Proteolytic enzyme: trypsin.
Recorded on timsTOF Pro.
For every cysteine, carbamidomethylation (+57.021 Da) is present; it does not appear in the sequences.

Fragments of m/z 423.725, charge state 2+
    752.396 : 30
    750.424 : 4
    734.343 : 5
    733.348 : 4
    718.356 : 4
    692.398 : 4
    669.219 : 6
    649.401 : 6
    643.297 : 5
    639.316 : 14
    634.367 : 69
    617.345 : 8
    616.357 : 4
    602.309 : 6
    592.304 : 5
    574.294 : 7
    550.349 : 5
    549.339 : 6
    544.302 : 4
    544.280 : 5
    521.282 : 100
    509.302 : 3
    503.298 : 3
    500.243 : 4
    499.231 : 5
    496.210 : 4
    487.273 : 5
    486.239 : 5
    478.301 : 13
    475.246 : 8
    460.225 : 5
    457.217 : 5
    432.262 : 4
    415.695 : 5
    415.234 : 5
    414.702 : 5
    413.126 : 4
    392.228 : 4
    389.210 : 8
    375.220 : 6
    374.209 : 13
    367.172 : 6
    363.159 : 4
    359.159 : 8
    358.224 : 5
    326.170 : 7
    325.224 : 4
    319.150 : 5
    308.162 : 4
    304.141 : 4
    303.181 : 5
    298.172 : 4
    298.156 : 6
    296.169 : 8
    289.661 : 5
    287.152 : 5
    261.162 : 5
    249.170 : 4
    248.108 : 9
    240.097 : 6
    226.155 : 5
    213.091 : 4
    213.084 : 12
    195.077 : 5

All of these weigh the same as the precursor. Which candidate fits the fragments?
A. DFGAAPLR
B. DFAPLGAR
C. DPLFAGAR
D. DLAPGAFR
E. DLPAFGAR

Choice C (DPLFAGAR).

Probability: 0.90
Labelled peaks:
521.282	y5
634.367	y6
374.209	y4
213.084	b2
617.345	y6-NH3
326.170	b3
303.181	y3
261.162	internal LF
544.280	b5
195.077	b2-H2O
298.172	a3
308.162	b3-H2O